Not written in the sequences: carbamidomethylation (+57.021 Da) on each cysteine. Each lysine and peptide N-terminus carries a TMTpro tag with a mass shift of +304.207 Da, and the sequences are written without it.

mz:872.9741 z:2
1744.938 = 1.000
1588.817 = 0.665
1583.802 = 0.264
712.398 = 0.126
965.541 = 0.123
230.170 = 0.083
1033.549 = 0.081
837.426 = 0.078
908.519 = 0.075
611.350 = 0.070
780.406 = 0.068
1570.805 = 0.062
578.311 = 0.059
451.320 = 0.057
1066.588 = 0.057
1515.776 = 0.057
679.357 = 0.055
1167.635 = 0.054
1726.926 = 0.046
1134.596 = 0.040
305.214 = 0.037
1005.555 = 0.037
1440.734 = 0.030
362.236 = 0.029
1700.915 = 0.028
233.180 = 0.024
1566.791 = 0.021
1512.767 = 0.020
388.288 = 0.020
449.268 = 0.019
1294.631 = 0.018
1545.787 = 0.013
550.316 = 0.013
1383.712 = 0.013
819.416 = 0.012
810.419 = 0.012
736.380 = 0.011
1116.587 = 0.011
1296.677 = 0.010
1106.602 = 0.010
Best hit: GSETTGPVTCK
Match probability: 0.99
Chemical formula: C61[13C]14H127N15[15N]4O25S
Mass error: +0.8 ppm
Share of listed intensity explained: 61%
From protein: Titin (TTN, A0A9F5I8Y1)
Residues: 28321-28331
Residues the ladder does not order: P7-V8
Annotation:
- cleaved tag, 305.214
- b1, 362.236
- b2, 449.268
- y1, 451.320
- a3, 550.316
- b3, 578.311
- y2, 611.350
- b4, 679.357
- y3, 712.398
- b5, 780.406
- b6-H2O, 819.416
- b6, 837.426
- y5, 908.519
- y6, 965.541
- a8, 1005.555
- b8, 1033.549
- y7, 1066.588
- a9, 1106.602
- b9-H2O, 1116.587
- b9, 1134.596
- y8, 1167.635
- b10, 1294.631
- y9, 1296.677
- y10, 1383.712
- prec, 1744.938

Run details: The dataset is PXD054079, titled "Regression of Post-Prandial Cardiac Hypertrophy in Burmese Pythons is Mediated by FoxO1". Source species: Python bivittatus. Experimental condition: material: heart ventricle tissue; mixed: pooled feeding timepoints (TMT multiplex). The proteins underwent trypsin digestion. Data acquired on Q Exactive HF-X. Where isotope peaks gave a fragment's charge, it was converted to its singly charged m/z.